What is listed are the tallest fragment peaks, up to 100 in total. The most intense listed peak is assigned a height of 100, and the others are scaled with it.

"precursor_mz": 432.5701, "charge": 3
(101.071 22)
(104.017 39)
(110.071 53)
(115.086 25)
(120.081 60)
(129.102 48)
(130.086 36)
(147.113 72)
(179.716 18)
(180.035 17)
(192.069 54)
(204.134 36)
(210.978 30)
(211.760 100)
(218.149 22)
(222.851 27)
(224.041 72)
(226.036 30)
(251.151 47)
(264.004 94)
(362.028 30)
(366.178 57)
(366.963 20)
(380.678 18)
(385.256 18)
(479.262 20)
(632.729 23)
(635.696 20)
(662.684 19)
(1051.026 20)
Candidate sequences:
1. HLDLTQEQLAK: very strong
Modifications: none | Formula: C56H94N16O19 | Monoisotopic mass: 1294.6881 Da | Backbone bonds with an ion: 5 of 10 | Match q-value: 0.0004 | Protein's organism: Bacillus subtilis
Fragment annotation: imm Q 101.07 | imm H 110.07 | y1-H2O 129.10 | y1-NH3 130.09 | y1 147.11 | y2 218.15 | b2 251.15 | b3 366.18 | b4 479.26

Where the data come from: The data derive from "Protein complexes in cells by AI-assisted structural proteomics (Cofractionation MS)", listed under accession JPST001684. Taxonomy: Bacillus subtilis subsp. subtilis str. 168. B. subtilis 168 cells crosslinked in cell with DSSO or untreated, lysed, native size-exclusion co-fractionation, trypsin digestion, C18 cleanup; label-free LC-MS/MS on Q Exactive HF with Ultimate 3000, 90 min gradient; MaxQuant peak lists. Recorded for this sample: strain: 168. enzyme=trypsin.